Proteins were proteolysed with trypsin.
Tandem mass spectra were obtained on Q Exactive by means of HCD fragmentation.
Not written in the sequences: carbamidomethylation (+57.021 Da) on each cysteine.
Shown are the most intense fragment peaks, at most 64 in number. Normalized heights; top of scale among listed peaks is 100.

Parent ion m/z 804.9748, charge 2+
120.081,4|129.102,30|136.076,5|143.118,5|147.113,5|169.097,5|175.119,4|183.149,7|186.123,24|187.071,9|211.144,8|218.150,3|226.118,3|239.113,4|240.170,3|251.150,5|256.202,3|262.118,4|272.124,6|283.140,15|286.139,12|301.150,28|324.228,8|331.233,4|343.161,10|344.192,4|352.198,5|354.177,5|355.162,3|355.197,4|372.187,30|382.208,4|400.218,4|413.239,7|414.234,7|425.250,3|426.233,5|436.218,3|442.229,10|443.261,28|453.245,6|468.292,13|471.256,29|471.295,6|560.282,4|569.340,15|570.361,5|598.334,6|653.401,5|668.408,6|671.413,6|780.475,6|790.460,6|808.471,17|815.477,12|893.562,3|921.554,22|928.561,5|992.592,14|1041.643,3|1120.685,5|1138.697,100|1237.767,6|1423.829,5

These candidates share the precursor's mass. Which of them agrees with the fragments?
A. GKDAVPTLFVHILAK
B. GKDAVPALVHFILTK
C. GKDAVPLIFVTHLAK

GKDAVPLIFVTHLAK (C). Matched b and y fragment ions: 11 for A, 9 for B and 16 for C.

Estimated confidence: 99%
Fragment ions: y(10) 1138.697; y(1)-H2O 129.102; b(4) 372.187; b(5) 471.256; b(3) 301.150; a(5) 443.261; b(2) 186.123; b(3)-H2O 283.140; y(5) 569.340; y(4) 468.292; y(7) 815.477; DAV internal 286.139; DA internal 187.071; PL internal 211.144; PLI internal 324.228; PL-CO internal 183.149; KDAV internal 414.234; b(5)-H2O 453.245; PLIF internal 471.295; PLIFVT internal 671.413; y(6) 668.408; y(11) 1237.767; y(8) 928.561; PLIFV internal 570.361; y(10)-H2O 1120.685; y(13) 1423.829; HL internal 251.150; THL internal 352.198; b(2)-NH3 169.097; y(1) 147.113; b(4)-H2O 354.177; TH internal 239.113; a(4) 344.192; F immonium 120.081; y(3) 331.233; y(2) 218.150; y(9) 1041.643; b(4)-NH3 355.162